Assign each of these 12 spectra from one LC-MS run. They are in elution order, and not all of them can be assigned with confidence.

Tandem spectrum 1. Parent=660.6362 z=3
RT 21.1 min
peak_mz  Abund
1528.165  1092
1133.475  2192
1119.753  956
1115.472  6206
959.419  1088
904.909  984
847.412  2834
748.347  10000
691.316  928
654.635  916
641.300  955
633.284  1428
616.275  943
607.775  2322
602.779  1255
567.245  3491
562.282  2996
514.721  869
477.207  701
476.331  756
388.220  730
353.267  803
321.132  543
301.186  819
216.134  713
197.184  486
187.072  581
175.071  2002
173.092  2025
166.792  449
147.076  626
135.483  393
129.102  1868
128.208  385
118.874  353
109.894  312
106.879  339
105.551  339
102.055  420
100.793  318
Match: SSSGGHKSSSSGSVGESSSKGP
Match confidence: high, 90%
Precursor error: +2.0 ppm
Share of listed intensity explained: 72%
Residues the ladder does not order: S3-K7, S8-S13, G21-P22
Peak annotations: E immonium at 102.055, a2 at 147.076, y2 at 173.092, b2 at 175.071, internal GE at 187.072, internal KS at 216.134, y3 at 301.186, y4 at 388.220, b12-H2O++ at 514.721, y6 at 562.282, b13++ at 567.245, b14-H2O++ at 607.775, b7 at 641.300, prec-H2O+++ at 654.635, y7 at 691.316, y8 at 748.347, y9 at 847.412, b13-H2O at 1115.472, b13 at 1133.475

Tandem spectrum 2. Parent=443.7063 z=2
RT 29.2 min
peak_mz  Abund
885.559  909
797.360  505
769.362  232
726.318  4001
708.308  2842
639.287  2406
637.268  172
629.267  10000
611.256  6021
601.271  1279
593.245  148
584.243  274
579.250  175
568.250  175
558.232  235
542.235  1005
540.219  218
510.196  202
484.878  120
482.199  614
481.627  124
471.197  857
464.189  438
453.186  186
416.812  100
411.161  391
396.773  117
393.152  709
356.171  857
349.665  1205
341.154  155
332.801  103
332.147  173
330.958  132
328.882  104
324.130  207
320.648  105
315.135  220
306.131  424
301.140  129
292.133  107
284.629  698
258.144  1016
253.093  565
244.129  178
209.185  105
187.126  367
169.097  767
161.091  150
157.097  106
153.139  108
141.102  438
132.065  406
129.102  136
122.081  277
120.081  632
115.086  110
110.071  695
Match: FAHDASPAA
Match confidence: high, 95%
Precursor error: -0.0 ppm
Share of listed intensity explained: 74%
Residues the ladder does not order: F1-H3
Peak annotations: H immonium at 110.071, F immonium at 120.081, internal PA-CO at 141.102, y2 at 161.091, internal PA at 169.097, internal HD at 253.093, y3 at 258.144, b6-H2O++ at 306.131, b6++ at 315.135, internal AHD at 324.130, b3 at 356.171, internal HDAS at 411.161, b4-H2O at 453.186, b4 at 471.197, b5 at 542.235, a6 at 601.271, b6-H2O at 611.256, b6 at 629.267, b7-H2O at 708.308, b7 at 726.318, a8 at 769.362, b8 at 797.360

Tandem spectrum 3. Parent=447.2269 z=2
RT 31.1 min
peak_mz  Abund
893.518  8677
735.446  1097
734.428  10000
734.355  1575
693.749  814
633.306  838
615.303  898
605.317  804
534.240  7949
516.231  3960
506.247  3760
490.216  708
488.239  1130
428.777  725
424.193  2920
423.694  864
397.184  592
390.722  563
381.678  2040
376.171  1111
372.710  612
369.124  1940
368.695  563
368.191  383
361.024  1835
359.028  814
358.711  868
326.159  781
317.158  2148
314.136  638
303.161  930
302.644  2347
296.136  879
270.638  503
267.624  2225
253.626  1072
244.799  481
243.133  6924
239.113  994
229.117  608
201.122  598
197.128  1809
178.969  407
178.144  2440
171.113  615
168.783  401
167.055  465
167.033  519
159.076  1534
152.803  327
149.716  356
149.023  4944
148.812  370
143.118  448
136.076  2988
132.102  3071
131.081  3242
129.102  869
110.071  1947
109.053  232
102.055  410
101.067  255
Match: SAHTHVEL
Match confidence: high, 90%
Precursor error: -1.2 ppm
Share of listed intensity explained: 42%
Residues the ladder does not order: S1-A2
Peak annotations: E immonium at 102.055, H immonium at 110.071, a2 at 131.081, y1 at 132.102, b2 at 159.076, y2-H2O at 243.133, b5++ at 267.624, b3 at 296.136, b6++ at 317.158, y6++ at 368.191, internal HTH at 376.171, b7++ at 381.678, b4 at 397.184, a5 at 506.247, b5-H2O at 516.231, b5 at 534.240, a6 at 605.317, b6-H2O at 615.303, b6 at 633.306

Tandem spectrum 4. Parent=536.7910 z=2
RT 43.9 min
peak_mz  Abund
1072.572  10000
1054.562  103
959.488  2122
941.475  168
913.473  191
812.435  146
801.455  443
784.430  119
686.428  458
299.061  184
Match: AAEDRIREL
Match confidence: high, 90%
Precursor error: +0.2 ppm
Share of listed intensity explained: 83%
Residues the ladder does not order: A1-E3, R5-R7
Peak annotations: y5 at 686.428, y6-NH3 at 784.430, y6 at 801.455, b7 at 812.435, y7-NH3 at 913.473, b8 at 941.475, prec at 1072.572

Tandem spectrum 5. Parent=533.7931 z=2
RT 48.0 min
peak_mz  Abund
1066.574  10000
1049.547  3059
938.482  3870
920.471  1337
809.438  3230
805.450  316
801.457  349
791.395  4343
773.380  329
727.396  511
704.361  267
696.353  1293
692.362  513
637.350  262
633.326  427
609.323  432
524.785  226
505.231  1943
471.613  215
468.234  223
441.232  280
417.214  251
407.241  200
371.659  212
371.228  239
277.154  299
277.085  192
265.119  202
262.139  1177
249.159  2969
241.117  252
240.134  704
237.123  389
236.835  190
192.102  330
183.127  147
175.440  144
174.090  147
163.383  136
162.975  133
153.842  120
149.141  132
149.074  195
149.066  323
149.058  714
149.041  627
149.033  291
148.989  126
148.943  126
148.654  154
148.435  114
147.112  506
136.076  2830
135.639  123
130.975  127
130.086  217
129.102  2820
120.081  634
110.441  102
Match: KELSSFIDK
Match confidence: very high, 99%
Precursor error: +1.0 ppm
Share of listed intensity explained: 54%
Residues the ladder does not order: S5-F6
Peak annotations: F immonium at 120.081, y1-H2O at 129.102, y1-NH3 at 130.086, y1 at 147.112, b2-H2O at 240.134, b2-NH3 at 241.117, y2 at 262.139, b3 at 371.228, b4-NH3 at 441.232, prec-H2O++ at 524.785, y5 at 609.323, b6 at 692.362, y6 at 696.353, b7 at 805.450, y7 at 809.438, b8 at 920.471, y8 at 938.482, prec at 1066.574

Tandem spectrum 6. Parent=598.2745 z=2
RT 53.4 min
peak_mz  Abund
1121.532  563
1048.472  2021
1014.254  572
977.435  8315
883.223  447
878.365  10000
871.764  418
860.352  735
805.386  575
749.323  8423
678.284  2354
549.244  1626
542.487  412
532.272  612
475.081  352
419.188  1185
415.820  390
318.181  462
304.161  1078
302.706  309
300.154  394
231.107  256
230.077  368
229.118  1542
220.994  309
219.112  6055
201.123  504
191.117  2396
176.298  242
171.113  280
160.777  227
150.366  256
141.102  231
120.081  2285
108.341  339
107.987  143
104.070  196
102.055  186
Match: FAVEAENREM
Match confidence: very high, 99%
Precursor error: +0.4 ppm
Share of listed intensity explained: 83%
Residues the ladder does not order: N7-M10
Peak annotations: E immonium at 102.055, F immonium at 120.081, internal AV at 171.113, a2 at 191.117, internal VE-CO at 201.123, b2 at 219.112, internal VE at 229.118, internal AVE at 300.154, b3 at 318.181, y4 at 549.244, y5 at 678.284, y6 at 749.323, y7-H2O at 860.352, y7 at 878.365, y8 at 977.435, y9 at 1048.472

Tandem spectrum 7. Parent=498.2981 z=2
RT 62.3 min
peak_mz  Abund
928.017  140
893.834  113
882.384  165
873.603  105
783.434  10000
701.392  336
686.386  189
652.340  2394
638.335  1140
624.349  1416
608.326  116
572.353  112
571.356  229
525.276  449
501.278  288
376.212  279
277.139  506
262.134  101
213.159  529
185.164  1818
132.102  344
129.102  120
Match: LVPDRSPVL
Match confidence: high, 90%
Precursor error: +0.5 ppm
Share of listed intensity explained: 74%
Residues the ladder does not order: L1-V2, R5-V8
Peak annotations: y1 at 132.102, a2 at 185.164, b2 at 213.159, y5 at 571.356, internal PDRSPV at 652.340, y6 at 686.386, y7 at 783.434

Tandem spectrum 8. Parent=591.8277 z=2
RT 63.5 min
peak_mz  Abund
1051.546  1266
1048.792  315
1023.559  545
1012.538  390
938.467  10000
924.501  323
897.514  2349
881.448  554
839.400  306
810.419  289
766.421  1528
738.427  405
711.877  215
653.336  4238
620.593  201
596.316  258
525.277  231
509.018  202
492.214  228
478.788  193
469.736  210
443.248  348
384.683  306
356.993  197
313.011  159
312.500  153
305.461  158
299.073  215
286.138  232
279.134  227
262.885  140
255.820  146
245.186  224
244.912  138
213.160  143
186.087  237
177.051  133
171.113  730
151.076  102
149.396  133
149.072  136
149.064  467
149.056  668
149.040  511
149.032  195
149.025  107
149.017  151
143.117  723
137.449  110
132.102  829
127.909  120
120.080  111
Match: VADPRSPSAGIL
Match confidence: high, 95%
Precursor error: +0.3 ppm
Share of listed intensity explained: 57%
Residues the ladder does not order: V1-A2, P4-A9
Peak annotations: y1 at 132.102, a2 at 143.117, b2 at 171.113, y2 at 245.186, b3 at 286.138, b10++ at 469.736, internal PRSPS at 525.277, internal PRSPSA at 596.316, b9 at 881.448, y9 at 897.514, b10 at 938.467, y10 at 1012.538, a11 at 1023.559, b11 at 1051.546

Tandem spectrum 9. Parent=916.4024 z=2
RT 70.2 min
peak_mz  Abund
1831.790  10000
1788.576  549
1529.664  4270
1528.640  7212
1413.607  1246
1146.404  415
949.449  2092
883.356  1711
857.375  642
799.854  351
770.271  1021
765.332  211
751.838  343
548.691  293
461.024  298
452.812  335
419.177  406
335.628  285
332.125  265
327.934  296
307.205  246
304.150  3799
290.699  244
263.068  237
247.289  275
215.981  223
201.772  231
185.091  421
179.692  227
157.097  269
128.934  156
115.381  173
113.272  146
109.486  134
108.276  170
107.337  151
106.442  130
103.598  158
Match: DDDWTHLSSKEVDPST
Match confidence: high, 90%
Precursor error: -0.3 ppm
Share of listed intensity explained: 71%
Residues the ladder does not order: D1-H6, S8-V12, P14-T16
Peak annotations: internal PS-CO at 157.097, internal PS at 185.091, y3 at 304.150, y4 at 419.177, b6 at 770.271, b7 at 883.356, y9 at 949.449, b12 at 1413.607, b13 at 1528.640, prec at 1831.790

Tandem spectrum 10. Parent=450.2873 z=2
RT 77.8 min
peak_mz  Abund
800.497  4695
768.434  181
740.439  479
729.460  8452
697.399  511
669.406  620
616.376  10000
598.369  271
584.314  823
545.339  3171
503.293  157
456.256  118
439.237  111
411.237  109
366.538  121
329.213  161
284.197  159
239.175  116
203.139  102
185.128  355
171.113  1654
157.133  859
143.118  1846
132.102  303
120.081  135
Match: VAIASRLGL
Match confidence: high, 95%
Precursor error: +0.1 ppm
Share of listed intensity explained: 89%
Residues the ladder does not order: S5-R6, L7-G8
Peak annotations: y1 at 132.102, a2 at 143.118, internal AI-CO at 157.133, b2 at 171.113, internal AI at 185.128, b3 at 284.197, y5 at 545.339, b6 at 598.369, y6 at 616.376, y7 at 729.460, y8 at 800.497

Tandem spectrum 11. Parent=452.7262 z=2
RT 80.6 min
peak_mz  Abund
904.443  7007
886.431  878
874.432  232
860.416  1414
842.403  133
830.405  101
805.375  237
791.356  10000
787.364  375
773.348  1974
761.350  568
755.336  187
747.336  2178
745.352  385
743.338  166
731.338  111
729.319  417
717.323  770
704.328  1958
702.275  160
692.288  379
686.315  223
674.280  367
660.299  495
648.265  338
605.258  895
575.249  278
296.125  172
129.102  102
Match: not identified

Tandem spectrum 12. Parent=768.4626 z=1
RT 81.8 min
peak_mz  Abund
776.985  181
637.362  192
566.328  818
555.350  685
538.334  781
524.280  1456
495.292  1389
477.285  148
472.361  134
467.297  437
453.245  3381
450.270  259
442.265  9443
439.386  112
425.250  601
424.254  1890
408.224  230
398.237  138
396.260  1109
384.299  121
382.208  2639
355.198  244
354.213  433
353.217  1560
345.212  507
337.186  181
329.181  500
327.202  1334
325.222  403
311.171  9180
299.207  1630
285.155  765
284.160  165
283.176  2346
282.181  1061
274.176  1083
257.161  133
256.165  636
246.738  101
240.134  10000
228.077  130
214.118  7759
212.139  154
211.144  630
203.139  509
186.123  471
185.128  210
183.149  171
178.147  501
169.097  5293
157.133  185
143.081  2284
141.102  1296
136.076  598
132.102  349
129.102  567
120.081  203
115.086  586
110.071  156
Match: AAALPAAAL
Match confidence: high, 95%
Precursor error: +1.5 ppm
Share of listed intensity explained: 70%
Residues the ladder does not order: none
Peak annotations: a2 at 115.086, y1 at 132.102, b2 at 143.081, y2-H2O at 185.128, a3 at 186.123, y2 at 203.139, b3 at 214.118, internal PAA at 240.134, y3-H2O at 256.165, y3 at 274.176, internal ALP at 282.181, a4 at 299.207, internal PAAA at 311.171, b4 at 327.202, y4 at 345.212, internal AALP at 353.217, a5 at 396.260, b5 at 424.254, y5 at 442.265, a6 at 467.297, b6-H2O at 477.285, b6 at 495.292, a7 at 538.334, y6 at 555.350, b7 at 566.328, b8 at 637.362

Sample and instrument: The sample was sourced from Homo sapiens. Enzyme field: none; sample not digested. The peptides were measured on Orbitrap Fusion Lumos.